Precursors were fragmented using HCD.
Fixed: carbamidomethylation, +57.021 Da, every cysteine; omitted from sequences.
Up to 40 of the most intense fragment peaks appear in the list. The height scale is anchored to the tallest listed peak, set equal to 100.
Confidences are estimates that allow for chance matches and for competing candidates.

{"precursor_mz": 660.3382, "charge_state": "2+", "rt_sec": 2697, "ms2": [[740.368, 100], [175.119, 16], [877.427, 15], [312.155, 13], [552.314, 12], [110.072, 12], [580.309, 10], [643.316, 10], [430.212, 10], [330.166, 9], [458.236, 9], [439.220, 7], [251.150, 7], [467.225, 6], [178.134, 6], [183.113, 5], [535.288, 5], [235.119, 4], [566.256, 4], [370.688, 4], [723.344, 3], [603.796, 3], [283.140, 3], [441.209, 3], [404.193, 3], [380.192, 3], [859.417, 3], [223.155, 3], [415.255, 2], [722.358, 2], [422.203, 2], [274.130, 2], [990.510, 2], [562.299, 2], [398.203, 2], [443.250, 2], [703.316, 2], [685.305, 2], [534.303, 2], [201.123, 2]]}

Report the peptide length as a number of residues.
Number of residues: 12.

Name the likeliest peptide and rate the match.
- ISEIHPGQPADR [very strong, 99%]

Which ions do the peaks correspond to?
740.368,y7
175.119,y1
877.427,y8
312.155,b3-H2O
552.314,a5
110.072,imm(H)
580.309,b5
643.316,y6
430.212,y8-H2O²⁺
330.166,b3
458.236,y4
439.220,y8²⁺
251.150,internal IH
467.225,internal SEIH
183.113,b2-H2O
235.119,internal HP
566.256,internal PGQPAD
370.688,y7²⁺
723.344,y7-NH3
603.796,y11²⁺
283.140,internal PGQ
441.209,y4-NH3
380.192,internal EIH
859.417,y8-H2O
223.155,internal IH-CO
415.255,a4
722.358,y7-H2O
990.510,y9
562.299,b5-H2O
443.250,b4
201.123,b2

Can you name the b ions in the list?
b2, b3, b4 and b5.

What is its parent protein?
Golgi-associated PDZ and coiled-coil motif-containing protein (GOPC, Q9HD26), residues 315 to 326.